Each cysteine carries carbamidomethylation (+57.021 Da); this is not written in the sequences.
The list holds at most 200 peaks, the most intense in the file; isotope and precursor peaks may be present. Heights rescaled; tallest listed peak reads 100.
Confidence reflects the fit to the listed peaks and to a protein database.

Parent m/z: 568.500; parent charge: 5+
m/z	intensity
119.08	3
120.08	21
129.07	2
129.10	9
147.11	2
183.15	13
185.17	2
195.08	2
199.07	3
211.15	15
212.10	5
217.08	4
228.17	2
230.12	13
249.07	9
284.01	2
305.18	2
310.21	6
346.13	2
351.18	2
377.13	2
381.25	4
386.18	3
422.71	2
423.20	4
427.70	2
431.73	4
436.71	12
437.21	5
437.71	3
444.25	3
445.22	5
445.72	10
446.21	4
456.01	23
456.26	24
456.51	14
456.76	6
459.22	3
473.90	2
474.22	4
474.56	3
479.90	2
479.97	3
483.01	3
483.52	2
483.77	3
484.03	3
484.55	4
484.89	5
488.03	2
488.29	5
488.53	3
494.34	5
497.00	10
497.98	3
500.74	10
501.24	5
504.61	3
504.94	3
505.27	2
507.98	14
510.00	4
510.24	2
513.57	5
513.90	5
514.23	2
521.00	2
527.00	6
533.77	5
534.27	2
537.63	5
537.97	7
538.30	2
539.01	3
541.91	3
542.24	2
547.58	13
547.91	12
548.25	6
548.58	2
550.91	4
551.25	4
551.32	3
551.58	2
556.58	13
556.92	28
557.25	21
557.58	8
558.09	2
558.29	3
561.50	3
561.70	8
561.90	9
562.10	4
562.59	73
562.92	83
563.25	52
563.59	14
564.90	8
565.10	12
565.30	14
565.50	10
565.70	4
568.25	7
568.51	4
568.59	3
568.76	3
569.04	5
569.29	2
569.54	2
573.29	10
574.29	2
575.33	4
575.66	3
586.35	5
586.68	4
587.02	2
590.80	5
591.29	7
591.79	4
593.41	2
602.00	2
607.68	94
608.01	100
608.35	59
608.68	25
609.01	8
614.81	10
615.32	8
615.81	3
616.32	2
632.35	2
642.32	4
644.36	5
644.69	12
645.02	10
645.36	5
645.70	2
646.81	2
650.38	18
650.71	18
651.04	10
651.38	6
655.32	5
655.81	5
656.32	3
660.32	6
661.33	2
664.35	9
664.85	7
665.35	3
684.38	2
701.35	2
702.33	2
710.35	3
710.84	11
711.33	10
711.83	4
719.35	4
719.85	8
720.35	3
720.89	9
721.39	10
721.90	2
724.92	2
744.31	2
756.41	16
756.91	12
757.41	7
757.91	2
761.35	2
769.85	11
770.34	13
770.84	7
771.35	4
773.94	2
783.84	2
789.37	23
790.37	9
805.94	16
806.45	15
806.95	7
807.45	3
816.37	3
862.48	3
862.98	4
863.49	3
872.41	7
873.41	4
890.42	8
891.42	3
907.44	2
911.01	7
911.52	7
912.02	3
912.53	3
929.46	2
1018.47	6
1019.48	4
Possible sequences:
#1 KVSEESETQPLVALVGNKIDLEHM[Oxidation]R - 0.90
Modified residues: oxidation on M24; Matched intensity: 44%; Bond coverage: 17 of 24; Source protein: Ras-related protein Rab-28 (RAB28, P51157); Location: 113-137; Protein's organism: Homo sapiens; Stretches of unproven order: K1-V2, S3-E4, G16-K18, L21-E22, H23-R25
Identified fragments:
  211.15 b2-NH3+
  228.17 b2+
  230.12 y3++
  310.21 int. PLV
  346.13 int. SEE
  351.18 y5++
  381.25 int. PLVA
  386.18 b7-H2O++
  436.71 b8-H2O++
  437.21 b8-H2O++ M+1
  437.71 b8-H2O++ M+2
  444.25 b4+
  445.72 b8++
  459.22 y3+
  494.34 int. PLVAL
  500.74 b9-H2O++
  501.24 b9-H2O++ M+1
  504.61 y13+++
  504.94 y13+++ M+1
  537.63 y14+++
  537.97 y14+++ M+1
  538.30 y14+++ M+2
  564.90 p-H2O^5
  565.10 p-NH3^5
  565.30 p-NH3^5 M+1
  565.50 p-NH3^5 M+2
  565.70 p-NH3^5 M+3
  573.29 b5+
  574.29 b5+ M+1
  575.33 y15+++
  575.66 y15+++ M+1
  593.41 int. PLVALV
  607.68 y16+++
  608.01 y16+++ M+1
  608.35 y16+++ M+2
  608.68 y16+++ M+3
  614.81 b11++
  615.32 b11++ M+1
  642.32 b6-H2O+
  660.32 b6+
  661.33 b6+ M+1
  664.35 b12++
  664.85 b12++ M+1
  665.35 b12++ M+2
  701.35 y5+
  720.89 y12++
  721.39 y12++ M+1
  721.90 y12++ M+2
  756.41 b14++
  756.91 b14++ M+1
  757.41 b14++ M+2
  757.91 b14++ M+3
  789.37 b7+
  790.37 b7+ M+1
  805.94 b15++
  806.45 b15++ M+1
  806.95 b15++ M+2
  807.45 b15++ M+3
  816.37 y6+
  862.48 y15++
  862.98 y15++ M+1
  863.49 y15++ M+2
  872.41 b8-H2O+
  873.41 b8-H2O+ M+1
  890.42 b8+
  891.42 b8+ M+1
  911.01 y16++
  911.52 y16++ M+1
  912.02 y16++ M+2
  912.53 y16++ M+3
  929.46 y7+
  1018.47 b9+
  1019.48 b9+ M+1

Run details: Sample origin: Homo sapiens. The peptides come from proteins digested with trypsin. Fragmentation was carried out by HCD.